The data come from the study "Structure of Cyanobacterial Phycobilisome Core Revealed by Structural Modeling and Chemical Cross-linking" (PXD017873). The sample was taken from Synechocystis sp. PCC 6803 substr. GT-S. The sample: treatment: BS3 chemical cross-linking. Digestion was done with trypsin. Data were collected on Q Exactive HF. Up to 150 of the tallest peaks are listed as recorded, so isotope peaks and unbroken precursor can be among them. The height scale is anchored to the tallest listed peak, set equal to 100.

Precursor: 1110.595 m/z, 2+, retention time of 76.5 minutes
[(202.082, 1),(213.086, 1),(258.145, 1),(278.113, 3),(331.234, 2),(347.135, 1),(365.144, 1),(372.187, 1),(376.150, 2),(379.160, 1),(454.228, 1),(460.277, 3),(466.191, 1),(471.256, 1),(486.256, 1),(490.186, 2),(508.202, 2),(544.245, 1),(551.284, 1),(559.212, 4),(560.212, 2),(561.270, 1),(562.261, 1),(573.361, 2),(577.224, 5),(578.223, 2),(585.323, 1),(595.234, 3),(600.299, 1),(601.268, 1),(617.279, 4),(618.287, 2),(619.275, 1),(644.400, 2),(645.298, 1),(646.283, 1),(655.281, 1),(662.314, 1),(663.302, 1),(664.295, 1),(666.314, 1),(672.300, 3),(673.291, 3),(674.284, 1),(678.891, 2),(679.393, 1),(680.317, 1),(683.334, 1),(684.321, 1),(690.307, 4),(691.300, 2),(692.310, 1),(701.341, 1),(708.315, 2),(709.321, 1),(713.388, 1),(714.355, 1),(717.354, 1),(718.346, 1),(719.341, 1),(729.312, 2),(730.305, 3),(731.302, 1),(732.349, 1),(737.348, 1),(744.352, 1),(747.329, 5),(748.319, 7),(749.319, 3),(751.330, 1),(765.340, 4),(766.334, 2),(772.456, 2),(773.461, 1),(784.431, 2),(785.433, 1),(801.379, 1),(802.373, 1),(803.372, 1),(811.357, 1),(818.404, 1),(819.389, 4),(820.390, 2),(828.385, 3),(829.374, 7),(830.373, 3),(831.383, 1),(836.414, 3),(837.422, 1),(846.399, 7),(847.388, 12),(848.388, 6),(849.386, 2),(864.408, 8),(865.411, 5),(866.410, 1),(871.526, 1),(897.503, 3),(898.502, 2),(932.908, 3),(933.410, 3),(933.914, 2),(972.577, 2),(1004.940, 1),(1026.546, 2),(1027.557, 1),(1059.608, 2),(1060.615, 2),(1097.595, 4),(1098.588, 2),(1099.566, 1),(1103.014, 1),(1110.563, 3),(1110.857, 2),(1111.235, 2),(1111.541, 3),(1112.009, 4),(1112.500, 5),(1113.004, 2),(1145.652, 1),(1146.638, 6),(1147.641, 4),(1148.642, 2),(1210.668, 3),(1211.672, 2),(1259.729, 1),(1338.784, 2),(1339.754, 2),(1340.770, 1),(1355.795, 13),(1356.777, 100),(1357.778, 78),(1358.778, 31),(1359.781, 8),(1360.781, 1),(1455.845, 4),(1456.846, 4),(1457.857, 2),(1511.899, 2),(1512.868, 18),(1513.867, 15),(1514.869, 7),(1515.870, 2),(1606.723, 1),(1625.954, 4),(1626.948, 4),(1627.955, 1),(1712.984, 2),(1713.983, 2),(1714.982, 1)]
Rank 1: ETYNSLGVPISSTVQAIQ[+0.9840]AIK 99%
Mods: deamidation on Q18 | Chemical formula: C98H162N24O34 | Matched intensity: 73% | Bonds covered: 15 of 20 | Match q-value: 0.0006 | Protein match: Allophycocyanin beta chain (apcB, Q01952) | Protein's organism: Synechocystis sp. | Precursor neutral mass: 2219.175 Da
Assignments:
202.082,NS internal
213.086,b2-H2O
258.145,SLG internal
278.113,YN internal
331.234,y3
347.135,YNS-H2O internal
365.144,YNS internal
372.187,NSLG internal
376.150,b3-H2O
379.160,TYN internal
460.277,y4
466.191,TYNS internal
486.256,PISST internal
508.202,b4
573.361,y5
577.224,b5-H2O
578.223,b5-H2O iso1
585.323,PISSTV internal
595.234,b5
644.400,y6
678.891,y13^2
679.393,y13^2 iso1
690.307,b6-H2O
691.300,b6-NH3
692.310,b6-NH3 iso1
708.315,b6
709.321,b6 iso1
737.348,a7
747.329,b7-H2O
748.319,b7-NH3
749.319,b7-NH3 iso1
765.340,b7
772.456,y7
773.461,y7 iso1
836.414,a8
837.422,a8 iso1
846.399,b8-H2O
847.388,b8-NH3
848.388,b8-NH3 iso1
849.386,b8-NH3 iso2
864.408,b8
865.411,b8 iso1
866.410,b8 iso2
871.526,y8
972.577,y9
1059.608,y10
1060.615,y10 iso1
1146.638,y11
1147.641,y11 iso1
1148.642,y11 iso2
1259.729,y12
1339.754,y13-NH3
1356.777,y13
1357.778,y13 iso1
1358.778,y13 iso2
1359.781,y13 iso3
1455.845,y14
1456.846,y14 iso1
1457.857,y14 iso2
1512.868,y15
1513.867,y15 iso1
1514.869,y15 iso2
1515.870,y15 iso3
1625.954,y16
1626.948,y16 iso1
1627.955,y16 iso2
1712.984,y17
1713.983,y17 iso1
1714.982,y17 iso2